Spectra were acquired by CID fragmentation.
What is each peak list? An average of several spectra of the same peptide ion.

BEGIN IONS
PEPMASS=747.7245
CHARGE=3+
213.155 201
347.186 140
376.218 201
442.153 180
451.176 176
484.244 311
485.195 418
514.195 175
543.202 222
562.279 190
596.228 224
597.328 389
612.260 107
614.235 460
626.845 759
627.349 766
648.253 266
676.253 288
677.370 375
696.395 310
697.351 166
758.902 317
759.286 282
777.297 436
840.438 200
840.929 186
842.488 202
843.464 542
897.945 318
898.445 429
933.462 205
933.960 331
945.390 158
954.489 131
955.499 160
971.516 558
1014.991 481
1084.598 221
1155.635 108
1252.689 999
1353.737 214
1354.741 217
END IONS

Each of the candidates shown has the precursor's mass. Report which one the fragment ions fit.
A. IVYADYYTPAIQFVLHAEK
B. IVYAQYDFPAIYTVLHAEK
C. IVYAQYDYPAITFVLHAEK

The answer is A.

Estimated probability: 99%
Fragment annotation: 347.186 = y3; 484.244 = y4; 597.328 = y5; 696.395 = y6; 843.464 = y7; 971.516 = y8; 1084.598 = y9; 1155.635 = y10; 1252.689 = y11; 626.845 = y11(2+); 1353.737 = y12; 677.370 = y12(2+); 758.902 = y13(2+); 840.438 = y14(2+); 897.945 = y15(2+); 933.462 = y16(2+); 1014.991 = y17(2+); 213.155 = b2; 376.218 = b3; 562.279 = b5; 954.489 = y8-NH3; 442.153 = internal DYY; 543.202 = internal DYYT; 627.349 = y11(2+) M+1; 840.929 = y14(2+) M+1; 898.445 = y15(2+) M+1; 933.960 = y16(2+) M+1; 1354.741 = y12 M+1